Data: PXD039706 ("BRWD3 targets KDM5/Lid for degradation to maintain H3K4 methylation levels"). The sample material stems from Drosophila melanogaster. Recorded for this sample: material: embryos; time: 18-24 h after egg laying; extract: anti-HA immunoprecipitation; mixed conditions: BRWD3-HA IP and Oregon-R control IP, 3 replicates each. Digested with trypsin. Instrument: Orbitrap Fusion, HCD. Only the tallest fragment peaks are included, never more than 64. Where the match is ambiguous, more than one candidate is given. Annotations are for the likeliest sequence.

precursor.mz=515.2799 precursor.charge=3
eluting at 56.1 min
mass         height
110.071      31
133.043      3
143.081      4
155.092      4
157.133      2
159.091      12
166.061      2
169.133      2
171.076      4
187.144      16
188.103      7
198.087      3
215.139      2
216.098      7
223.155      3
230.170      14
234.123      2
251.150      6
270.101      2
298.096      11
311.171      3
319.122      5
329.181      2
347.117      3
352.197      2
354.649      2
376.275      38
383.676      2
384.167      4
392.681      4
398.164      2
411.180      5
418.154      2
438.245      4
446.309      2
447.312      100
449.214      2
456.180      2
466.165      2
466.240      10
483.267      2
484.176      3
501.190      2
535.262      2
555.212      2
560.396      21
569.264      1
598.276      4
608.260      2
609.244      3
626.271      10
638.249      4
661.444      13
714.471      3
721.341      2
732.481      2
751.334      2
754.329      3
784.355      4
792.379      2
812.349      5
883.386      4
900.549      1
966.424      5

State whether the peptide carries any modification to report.
Yes, list carbamidomethylation on C5 and a TMT 6/10/11-plex tag on K11.

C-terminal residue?
Lysine, written K.

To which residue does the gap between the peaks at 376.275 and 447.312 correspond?
The step is 71.037; alanine (A) has residue mass 71.037 and matches it.

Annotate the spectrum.
376.275 y1 +K(tmt) | 447.312 y2 +A | 560.396 y3 +I | 661.444 y4 +T | 732.481 y5 +A | 216.098 b2 +NT | 329.181 b3 +L | 466.240 b4 +H | 626.271 b5 +C(cam) | 812.349 b6 +W | 883.386 b7 +A | 714.471 y5-H2O | 900.549 y6-H2O | 198.087 b2-H2O | 311.171 b3-H2O | 449.214 b4-NH3 | 608.260 b5-H2O | 609.244 b5-NH3 | 398.164 b6-NH3^2 | 966.424 b8-H2O | 188.103 a2 | 438.245 a4 | 598.276 a5 | 784.355 a6 | 187.144 internal TL-CO | 215.139 internal TL | 223.155 internal LH-CO | 251.150 internal LH | 270.101 internal HC(cam)-CO | 298.096 internal HC(cam) | 319.122 internal C(cam)W-CO | 347.117 internal C(cam)W | 352.197 internal TLH | 411.180 internal LHC(cam) | 418.154 internal C(cam)WA | 484.176 internal HC(cam)W | 555.212 internal HC(cam)WA | 110.071 imm H | 133.043 imm C(cam) | 159.091 imm W | 230.170 tag ion

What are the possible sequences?
NTLHC(cam)WATIAK(tmt) - near certain

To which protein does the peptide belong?
ADP,ATP carrier protein (sesB, Q26365), residues 267 to 277.

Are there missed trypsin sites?
Count: 0.

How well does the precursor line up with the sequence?
The m/z calculates to 515.2799, so the error is -0.1 ppm.